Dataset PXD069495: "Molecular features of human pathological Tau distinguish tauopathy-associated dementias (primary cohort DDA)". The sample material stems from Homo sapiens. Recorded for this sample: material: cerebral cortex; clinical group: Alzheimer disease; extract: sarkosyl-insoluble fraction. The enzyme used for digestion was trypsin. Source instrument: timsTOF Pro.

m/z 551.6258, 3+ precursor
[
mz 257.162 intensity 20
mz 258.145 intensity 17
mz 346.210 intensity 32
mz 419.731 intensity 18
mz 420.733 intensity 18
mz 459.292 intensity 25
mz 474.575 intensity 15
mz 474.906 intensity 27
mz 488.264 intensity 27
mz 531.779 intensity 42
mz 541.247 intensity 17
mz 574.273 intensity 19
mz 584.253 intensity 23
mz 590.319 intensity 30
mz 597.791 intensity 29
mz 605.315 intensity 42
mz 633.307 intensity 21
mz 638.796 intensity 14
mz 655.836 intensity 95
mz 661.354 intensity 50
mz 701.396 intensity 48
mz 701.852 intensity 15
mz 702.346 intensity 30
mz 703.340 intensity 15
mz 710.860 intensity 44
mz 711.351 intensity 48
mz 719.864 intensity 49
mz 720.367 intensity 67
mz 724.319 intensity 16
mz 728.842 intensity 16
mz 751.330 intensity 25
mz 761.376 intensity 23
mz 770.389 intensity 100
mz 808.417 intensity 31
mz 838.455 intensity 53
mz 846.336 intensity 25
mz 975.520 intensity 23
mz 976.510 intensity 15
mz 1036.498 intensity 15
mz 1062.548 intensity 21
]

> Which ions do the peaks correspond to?
y3+ +AQK	346.210
y4+ +L	459.292
y6+ +NQ	701.396
y7+ +H	838.455
y7++	419.731
y8+ +H	975.520
y8++	488.264
y9+ +S	1062.548
y9++	531.779
y10++ +F	605.315
y11++ +T	655.836
y12++ +Q	719.864
y13++ +T	770.389
b10++	597.791
y2-H2O+	257.162
y2-NH3+	258.145
y12-H2O++	710.860
y12-NH3++	711.351
y13-H2O++	761.376
y12++ iso1	720.367

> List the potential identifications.
ITQTFSHHNQLAQK (prob. 99%)